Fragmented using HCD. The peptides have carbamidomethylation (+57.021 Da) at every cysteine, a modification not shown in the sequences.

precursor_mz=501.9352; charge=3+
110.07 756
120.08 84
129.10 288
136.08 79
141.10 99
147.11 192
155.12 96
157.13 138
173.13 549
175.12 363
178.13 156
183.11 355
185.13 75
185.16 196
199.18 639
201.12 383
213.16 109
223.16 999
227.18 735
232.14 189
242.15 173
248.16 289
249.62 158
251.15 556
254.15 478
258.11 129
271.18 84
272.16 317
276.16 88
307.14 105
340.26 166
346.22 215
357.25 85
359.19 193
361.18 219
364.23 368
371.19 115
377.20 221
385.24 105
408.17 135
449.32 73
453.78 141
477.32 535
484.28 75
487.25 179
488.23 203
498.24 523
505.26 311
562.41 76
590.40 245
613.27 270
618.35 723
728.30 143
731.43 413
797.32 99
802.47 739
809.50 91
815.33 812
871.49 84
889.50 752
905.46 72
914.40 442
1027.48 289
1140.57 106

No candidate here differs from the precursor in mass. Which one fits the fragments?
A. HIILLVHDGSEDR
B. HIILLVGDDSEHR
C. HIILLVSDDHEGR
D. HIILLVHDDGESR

(C)

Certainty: 0.99
Annotation:
110.07: imm H
175.12: y1
185.16: internal LV-CO
199.18: internal II-CO
213.16: internal LV
223.16: a2
227.18: internal II
232.14: y2
249.62: y4++
251.15: b2
307.14: y5++
340.26: internal IIL
346.22: b3-H2O
361.18: y3
364.23: b3
408.17: y7++
449.32: a4
477.32: b4
498.24: y4
562.41: a5
590.40: b5
613.27: y5
728.30: y6
797.32: y7-H2O
815.33: y7
914.40: y8
1027.48: y9
1140.57: y10